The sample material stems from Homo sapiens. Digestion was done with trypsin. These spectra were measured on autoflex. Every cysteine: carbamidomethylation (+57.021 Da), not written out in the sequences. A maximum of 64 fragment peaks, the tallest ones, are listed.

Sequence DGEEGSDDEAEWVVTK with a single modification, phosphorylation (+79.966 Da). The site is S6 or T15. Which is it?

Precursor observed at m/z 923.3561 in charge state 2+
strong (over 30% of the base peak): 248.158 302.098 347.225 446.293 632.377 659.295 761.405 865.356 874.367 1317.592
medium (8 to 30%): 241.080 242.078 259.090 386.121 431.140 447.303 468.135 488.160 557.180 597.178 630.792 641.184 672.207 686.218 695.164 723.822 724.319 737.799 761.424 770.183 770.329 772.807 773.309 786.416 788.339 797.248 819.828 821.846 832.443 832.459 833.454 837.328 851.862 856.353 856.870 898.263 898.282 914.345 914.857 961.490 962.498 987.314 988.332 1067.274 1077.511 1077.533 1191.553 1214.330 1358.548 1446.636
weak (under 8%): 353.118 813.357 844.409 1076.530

The modified residue is S6: DGEEGS(ph)DDEAEWVVTK. What is seen for y2 at 248.158, y3 at 347.225 and y5 at 632.377 fits S6 and does not fit T15.

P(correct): 0.99
Peak labels: precursor-H3PO4++ (874.367), y5 (632.377), y3 (347.225), b3 (302.098), y2 (248.158), y4 (446.293), y12-H3PO4 (1317.592), y12-H3PO4++ (659.295), b4 (431.140), precursor-NH3++ (914.857), y13++ M+1 (773.309), b6-H3PO4 (557.180), y8 M+1 (962.498), b7-H3PO4 (672.207), y7 (832.459), y8 (961.490), y13++ (772.807), y13-H3PO4++ M+1 (724.319), y10 (1191.553), internal EE (259.090), y6 (761.424), precursor-H2O++ (914.345), b11 (1214.330), b10-H2O (1067.274), b5 (488.160), y14++ (837.328), y13-H3PO4 (1446.636), b7 (770.183), internal EE-H2O (241.080), y13-H3PO4++ (723.822), y11-H3PO4++ (630.792), y14-H3PO4++ (788.339), b10-H3PO4 (987.314), y11 (1358.548), y9 (1076.530)